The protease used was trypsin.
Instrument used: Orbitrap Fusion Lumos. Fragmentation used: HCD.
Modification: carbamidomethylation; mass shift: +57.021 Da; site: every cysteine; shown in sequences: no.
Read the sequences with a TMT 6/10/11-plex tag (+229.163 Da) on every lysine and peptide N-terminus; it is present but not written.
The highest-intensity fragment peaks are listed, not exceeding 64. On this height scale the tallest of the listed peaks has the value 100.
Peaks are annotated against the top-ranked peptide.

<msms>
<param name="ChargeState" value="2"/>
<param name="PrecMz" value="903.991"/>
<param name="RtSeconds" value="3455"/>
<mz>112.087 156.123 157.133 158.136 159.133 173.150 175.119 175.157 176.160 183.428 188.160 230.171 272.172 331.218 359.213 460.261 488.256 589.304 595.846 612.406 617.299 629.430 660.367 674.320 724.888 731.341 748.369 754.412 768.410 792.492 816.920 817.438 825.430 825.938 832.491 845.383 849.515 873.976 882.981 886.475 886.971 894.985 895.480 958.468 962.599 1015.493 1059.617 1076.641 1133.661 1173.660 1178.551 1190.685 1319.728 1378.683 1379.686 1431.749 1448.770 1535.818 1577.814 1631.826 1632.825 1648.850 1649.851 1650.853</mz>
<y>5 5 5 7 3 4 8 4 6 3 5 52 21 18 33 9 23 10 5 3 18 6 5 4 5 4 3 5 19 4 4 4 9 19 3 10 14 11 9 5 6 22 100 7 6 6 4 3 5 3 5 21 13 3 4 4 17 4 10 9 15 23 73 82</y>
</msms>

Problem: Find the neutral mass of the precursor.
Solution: Result 1805.967 Da; calc: (m/z − 1.00728) × 2.

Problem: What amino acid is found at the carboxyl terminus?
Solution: Arginine, R.

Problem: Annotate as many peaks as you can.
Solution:
* 112.09 = imm(R-NH3)
* 175.12 = y1
* 230.17 = whole tag
* 272.17 = y2
* 331.22 = a1
* 359.21 = b1
* 460.26 = a2
* 488.26 = b2
* 589.30 = a3
* 595.85 = y9²⁺
* 612.41 = y3-NH3
* 617.30 = b3
* 629.43 = y3
* 660.37 = y10²⁺
* 674.32 = b4
* 724.89 = y11²⁺
* 731.34 = b5
* 768.41 = b10²⁺
* 792.49 = y4
* 832.49 = y5-NH3
* 845.38 = b6
* 849.52 = y5
* 894.99 = precursor-H2O²⁺
* 895.48 = precursor-NH3²⁺
* 958.47 = b7
* 962.60 = y6
* 1015.49 = b8
* 1059.62 = y7-NH3
* 1076.64 = y7
* 1133.66 = y8
* 1173.66 = y9-NH3
* 1178.55 = b9
* 1190.69 = y9
* 1319.73 = y10
* 1431.75 = y11-NH3
* 1448.77 = y11
* 1535.82 = b10

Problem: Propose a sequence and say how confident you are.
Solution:
1. EEEGGNLGYKPR | 0.99

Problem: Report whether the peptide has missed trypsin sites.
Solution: Missed cleavages: none.

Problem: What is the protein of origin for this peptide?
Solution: Glutamine synthetase (Synpcc7942_2156, Q31L83), residues 166 to 177 (not unique: other genes encoding it, 2).